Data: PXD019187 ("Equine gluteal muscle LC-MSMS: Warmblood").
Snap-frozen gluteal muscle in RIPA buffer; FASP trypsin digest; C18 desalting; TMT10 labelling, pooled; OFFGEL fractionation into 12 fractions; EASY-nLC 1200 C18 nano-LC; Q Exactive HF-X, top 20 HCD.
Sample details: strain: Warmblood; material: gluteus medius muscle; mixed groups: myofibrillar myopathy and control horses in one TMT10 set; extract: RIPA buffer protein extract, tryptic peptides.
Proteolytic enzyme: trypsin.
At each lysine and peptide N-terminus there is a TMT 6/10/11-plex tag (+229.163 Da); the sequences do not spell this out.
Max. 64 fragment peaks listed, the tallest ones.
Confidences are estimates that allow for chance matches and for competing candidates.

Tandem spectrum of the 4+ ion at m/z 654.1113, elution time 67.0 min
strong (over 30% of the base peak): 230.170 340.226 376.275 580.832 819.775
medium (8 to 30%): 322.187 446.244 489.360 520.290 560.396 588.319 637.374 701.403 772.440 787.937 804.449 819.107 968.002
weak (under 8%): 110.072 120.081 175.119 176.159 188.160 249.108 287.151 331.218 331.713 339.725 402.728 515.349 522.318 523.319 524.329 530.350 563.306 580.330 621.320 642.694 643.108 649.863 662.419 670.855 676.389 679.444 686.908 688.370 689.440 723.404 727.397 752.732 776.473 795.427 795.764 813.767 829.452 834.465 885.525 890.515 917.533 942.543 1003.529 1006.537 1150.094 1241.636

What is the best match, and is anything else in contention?
TDLEKDIVSDTSGDFRK
Confidence in the match: firm

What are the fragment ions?
y1+	376.28
y3+	679.44
y3++	340.23
y7++	520.29
y9+	1241.64
y9++	621.32
y10++	670.86
y11++	727.40
y13+++	642.69
y15+++	723.40
b1+	331.22
b2+	446.24
b4+	688.37
b5++	523.32
b6++	580.83
b7++	637.37
b8++	686.91
b10++	787.94
b14++	968.00
y2-NH3+	515.35
y3-NH3+	662.42
y3-NH3++	331.71
y5-NH3+	834.47
b11-H2O++	829.45
precursor-NH3++++	649.86
imm(F)	120.08
intact tag	230.17
Further peaks fit a co-eluting peptide: ASAELALGENSEALK, 3+, precursor 654.37. Ions: y2+ 489.36, y3+ 560.40, b4+ 588.32, y4+ 689.44, b5+ 701.40, b6+ 772.44, y5+ 776.47, b7+ 885.53, y6+ 890.52, b8+ 942.54